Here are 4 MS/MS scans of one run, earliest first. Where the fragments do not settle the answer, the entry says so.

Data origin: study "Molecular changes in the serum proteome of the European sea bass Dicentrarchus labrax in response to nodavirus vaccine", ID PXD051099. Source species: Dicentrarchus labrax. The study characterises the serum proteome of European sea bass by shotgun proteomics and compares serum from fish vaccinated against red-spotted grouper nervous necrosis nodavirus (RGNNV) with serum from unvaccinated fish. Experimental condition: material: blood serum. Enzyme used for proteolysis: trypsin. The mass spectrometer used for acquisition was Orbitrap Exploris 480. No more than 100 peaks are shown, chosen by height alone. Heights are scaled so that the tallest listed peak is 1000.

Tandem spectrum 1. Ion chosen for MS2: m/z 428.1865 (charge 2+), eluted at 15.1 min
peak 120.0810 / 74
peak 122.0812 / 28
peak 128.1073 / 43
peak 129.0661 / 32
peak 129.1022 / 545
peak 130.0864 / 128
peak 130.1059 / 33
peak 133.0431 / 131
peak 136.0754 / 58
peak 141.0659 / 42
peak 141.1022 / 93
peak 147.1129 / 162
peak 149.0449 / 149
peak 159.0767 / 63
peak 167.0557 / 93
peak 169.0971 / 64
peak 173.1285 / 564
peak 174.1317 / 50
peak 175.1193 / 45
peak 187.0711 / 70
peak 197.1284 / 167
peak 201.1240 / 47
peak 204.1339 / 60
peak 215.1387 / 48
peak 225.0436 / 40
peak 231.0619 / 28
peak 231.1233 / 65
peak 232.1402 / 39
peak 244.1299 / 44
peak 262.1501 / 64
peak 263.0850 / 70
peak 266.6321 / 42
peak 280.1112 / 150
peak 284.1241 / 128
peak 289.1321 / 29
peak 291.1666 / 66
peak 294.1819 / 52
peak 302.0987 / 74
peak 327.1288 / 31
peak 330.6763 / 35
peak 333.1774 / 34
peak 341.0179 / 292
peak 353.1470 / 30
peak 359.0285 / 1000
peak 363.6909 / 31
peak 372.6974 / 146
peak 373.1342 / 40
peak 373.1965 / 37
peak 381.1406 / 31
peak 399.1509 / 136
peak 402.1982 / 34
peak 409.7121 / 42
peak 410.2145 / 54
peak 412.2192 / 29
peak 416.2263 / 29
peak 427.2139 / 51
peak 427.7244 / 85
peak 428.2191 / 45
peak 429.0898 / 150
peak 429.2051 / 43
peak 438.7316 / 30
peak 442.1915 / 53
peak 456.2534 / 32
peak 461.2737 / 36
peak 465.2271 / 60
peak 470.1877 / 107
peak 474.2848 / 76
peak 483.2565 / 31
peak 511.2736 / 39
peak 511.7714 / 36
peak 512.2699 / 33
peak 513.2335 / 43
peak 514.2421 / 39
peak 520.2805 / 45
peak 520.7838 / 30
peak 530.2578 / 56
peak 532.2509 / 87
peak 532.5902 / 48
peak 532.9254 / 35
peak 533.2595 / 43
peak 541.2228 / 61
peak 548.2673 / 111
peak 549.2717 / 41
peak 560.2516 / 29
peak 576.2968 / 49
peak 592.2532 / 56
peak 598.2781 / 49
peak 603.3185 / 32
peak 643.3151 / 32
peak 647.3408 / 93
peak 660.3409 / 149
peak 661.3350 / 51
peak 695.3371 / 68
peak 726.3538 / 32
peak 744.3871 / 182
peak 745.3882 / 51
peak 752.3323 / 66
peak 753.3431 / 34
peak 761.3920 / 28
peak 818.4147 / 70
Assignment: C[Carbamidomethyl]FEQSGK
Certainty: 0.70
Also possible: other [0.30]
Ion assignments:
mz,ion
120.0810,imm F
129.1022,y1-H2O
130.0864,y1-NH3
130.1059,y1-H2O isotope
133.0431,a1
147.1129,y1
204.1339,y2
280.1112,a2
291.1666,y3
402.1982,y4-NH3
530.2578,y5-H2O
548.2673,y5
549.2717,y5 isotope
695.3371,y6

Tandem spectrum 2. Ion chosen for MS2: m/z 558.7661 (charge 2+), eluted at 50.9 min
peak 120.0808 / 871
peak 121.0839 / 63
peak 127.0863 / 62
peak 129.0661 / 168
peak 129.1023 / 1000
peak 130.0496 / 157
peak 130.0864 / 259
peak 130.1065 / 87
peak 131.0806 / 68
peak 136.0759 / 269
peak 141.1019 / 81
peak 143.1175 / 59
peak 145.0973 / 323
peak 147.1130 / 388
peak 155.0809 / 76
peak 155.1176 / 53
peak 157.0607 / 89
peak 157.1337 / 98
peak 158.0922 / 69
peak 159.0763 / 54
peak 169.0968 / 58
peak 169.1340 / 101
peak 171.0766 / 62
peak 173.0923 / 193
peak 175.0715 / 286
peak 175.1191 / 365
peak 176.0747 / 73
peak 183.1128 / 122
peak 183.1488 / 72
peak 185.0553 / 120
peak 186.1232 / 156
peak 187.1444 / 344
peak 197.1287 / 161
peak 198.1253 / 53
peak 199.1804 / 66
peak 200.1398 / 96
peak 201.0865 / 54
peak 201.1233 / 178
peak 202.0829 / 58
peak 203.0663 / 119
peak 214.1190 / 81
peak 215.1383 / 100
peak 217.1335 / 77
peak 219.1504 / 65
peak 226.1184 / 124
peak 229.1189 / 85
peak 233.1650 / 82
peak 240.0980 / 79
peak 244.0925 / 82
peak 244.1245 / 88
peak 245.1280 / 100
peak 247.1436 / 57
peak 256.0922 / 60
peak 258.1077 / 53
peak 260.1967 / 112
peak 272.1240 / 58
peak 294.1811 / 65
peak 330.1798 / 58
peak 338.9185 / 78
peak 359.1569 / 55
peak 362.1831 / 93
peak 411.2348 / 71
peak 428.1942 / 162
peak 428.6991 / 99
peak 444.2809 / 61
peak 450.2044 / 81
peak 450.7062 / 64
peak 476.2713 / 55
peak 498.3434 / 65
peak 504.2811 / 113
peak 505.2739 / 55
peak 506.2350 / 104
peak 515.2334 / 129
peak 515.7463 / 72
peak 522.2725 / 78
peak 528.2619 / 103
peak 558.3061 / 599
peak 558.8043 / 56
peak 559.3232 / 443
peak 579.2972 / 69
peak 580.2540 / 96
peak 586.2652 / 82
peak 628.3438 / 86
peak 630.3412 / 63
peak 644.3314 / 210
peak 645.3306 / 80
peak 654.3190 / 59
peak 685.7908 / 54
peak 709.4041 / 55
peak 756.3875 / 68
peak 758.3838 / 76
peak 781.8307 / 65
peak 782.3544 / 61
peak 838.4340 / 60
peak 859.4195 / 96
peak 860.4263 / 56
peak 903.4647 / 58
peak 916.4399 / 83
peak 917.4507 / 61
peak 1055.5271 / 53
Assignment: EQTNPWWR
Certainty: 0.70
Also possible: other [0.30]
Ion assignments:
mz,ion
158.0922,y1-NH3
175.1191,y1
240.0980,b2-H2O
258.1077,b2
359.1569,b3
644.3314,y4
645.3306,y4 isotope
758.3838,y5
859.4195,y6
860.4263,y6 isotope

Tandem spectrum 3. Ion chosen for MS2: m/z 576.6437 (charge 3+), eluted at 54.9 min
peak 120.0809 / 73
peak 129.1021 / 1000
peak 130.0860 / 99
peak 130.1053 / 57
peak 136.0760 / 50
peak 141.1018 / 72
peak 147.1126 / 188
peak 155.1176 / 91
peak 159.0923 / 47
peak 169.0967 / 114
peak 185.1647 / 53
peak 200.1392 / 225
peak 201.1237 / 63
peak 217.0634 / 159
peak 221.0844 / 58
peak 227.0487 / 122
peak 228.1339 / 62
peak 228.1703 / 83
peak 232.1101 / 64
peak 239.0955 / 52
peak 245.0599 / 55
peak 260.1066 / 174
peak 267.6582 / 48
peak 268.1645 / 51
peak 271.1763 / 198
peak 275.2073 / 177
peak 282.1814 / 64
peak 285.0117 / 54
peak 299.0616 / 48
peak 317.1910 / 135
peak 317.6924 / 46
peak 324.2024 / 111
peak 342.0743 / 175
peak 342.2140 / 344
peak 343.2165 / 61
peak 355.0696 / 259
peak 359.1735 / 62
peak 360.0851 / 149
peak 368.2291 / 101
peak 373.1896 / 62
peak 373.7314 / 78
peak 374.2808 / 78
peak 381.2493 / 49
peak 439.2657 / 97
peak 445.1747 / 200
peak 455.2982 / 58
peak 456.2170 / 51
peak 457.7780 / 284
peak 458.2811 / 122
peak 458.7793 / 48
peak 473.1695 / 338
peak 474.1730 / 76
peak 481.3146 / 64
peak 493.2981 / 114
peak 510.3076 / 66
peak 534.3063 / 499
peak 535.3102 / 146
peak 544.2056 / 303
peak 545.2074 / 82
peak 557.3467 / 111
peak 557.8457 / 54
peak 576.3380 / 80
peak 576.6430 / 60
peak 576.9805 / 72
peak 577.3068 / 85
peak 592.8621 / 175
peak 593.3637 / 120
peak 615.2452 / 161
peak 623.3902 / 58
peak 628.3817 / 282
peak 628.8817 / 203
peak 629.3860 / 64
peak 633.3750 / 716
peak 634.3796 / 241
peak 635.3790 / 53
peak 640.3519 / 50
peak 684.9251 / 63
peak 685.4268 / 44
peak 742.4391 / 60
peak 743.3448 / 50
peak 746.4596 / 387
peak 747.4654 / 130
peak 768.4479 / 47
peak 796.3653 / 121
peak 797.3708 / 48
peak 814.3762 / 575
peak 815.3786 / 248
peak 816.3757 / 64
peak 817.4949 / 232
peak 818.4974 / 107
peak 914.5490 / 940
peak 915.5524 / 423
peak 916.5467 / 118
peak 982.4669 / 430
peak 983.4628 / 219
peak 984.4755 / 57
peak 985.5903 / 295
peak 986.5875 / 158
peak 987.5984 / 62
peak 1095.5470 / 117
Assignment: C[Pyro-carbamidomethyl]TDLAAKAPAIVC[Carbamidomethyl]VKK
Certainty: 0.75
Also possible: other [0.25]
Ion assignments:
mz,ion
129.1021,y1-H2O
130.0860,y1-NH3
130.1053,y1-H2O isotope
141.1018,int. AP-CO
147.1126,y1
169.0967,int. AP
200.1392,int. AK
217.0634,a2
227.0487,b2-H2O
228.1703,int. VK
232.1101,int. VC[Carbamidomethyl]-CO
245.0599,b2
260.1066,int. VC[Carbamidomethyl]
267.6582,y4 2+
271.1763,int. AAK
275.2073,y2
282.1814,int. PAI
317.1910,y5 2+
317.6924,y5 2+ isotope
342.0743,b3-H2O
342.2140,int. AAKA
343.2165,int. AAKA isotope
359.1735,int. VC[Carbamidomethyl]V
360.0851,b3
368.2291,int. AKAP
373.1896,int. IVC[Carbamidomethyl]
373.7314,y6 2+
374.2808,y3
381.2493,int. PAIV
445.1747,a4
456.2170,b9 2+
457.7780,y8 2+
458.2811,y8 2+ isotope
458.7793,y8 2+ 2nd isotope
473.1695,b4
474.1730,b4 isotope
493.2981,y9 2+
534.3063,y4
535.3102,y4 isotope
544.2056,b5
545.2074,b5 isotope
557.3467,y10 2+
557.8457,y10 2+ isotope
576.6430,prec 3+
576.9805,prec 3+ isotope
592.8621,y11 2+
593.3637,y11 2+ isotope
615.2452,b6
628.3817,y12 2+
628.8817,y12 2+ isotope
629.3860,y12 2+ 2nd isotope
633.3750,y5
634.3796,y5 isotope
635.3790,y5 2nd isotope
640.3519,int. PAIVC[Carbamidomethyl]V
684.9251,y13 2+
685.4268,y13 2+ isotope
742.4391,y14 2+
743.3448,b7
746.4596,y6
747.4654,y6 isotope
796.3653,b8-H2O
797.3708,b8-H2O isotope
814.3762,b8
815.3786,b8 isotope
816.3757,b8 2nd isotope
817.4949,y7
818.4974,y7 isotope
914.5490,y8
915.5524,y8 isotope
982.4669,b10
983.4628,b10 isotope
985.5903,y9
986.5875,y9 isotope
987.5984,y9 2nd isotope
1095.5470,b11

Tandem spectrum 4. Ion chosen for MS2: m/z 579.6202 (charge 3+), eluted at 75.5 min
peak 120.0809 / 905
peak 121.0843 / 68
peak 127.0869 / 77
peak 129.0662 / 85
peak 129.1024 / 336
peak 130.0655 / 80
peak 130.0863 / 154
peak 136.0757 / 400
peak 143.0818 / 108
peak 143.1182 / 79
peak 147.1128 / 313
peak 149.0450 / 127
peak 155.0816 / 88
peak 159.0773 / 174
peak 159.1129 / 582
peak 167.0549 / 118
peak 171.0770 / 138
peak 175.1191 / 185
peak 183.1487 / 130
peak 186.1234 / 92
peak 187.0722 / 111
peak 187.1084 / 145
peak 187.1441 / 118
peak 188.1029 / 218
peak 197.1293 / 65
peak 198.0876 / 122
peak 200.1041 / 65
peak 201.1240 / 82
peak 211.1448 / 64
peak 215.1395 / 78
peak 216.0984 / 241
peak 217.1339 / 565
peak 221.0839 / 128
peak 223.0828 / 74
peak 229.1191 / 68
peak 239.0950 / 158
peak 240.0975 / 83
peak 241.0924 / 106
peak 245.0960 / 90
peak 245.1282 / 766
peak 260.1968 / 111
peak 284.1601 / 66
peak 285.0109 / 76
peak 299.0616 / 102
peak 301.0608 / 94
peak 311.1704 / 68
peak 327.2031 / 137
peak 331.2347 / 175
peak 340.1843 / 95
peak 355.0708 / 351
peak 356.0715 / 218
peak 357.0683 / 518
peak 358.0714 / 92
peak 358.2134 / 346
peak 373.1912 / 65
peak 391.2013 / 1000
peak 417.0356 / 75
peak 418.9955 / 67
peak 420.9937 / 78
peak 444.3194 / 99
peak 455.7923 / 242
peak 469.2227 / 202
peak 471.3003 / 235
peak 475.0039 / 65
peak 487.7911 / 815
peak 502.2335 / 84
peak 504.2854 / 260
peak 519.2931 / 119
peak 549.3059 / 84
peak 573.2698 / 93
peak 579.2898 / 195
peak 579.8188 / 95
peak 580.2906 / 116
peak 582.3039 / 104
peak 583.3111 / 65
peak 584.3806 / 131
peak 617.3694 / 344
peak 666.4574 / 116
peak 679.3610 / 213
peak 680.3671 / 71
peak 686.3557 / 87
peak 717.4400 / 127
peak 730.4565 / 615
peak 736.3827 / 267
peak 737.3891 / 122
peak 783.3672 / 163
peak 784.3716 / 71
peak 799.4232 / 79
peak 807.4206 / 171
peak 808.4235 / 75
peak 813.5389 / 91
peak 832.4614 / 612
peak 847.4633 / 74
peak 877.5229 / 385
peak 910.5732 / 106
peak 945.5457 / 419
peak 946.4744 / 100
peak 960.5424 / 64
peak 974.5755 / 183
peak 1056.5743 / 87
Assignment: DAGKTYFFAGPIYMR
Certainty: 0.95
PTMs: none
Molecular formula: C82H117N19O21S
Precursor error: -0.3 ppm
Cleavages seen: 8 of 14
Residues the ladder does not order: D1-A2, G3-F7, Y13-M14
Ion assignments:
mz,ion
120.0809,imm F
121.0843,imm F isotope
136.0757,imm Y
159.0773,a2
175.1191,y1
187.0722,b2
216.0984,a3
340.1843,y5 2+
469.2227,y3
582.3039,y4
583.3111,y4 isotope
679.3610,y5
680.3671,y5 isotope
736.3827,y6
737.3891,y6 isotope
783.3672,b7
784.3716,b7 isotope
807.4206,y7
808.4235,y7 isotope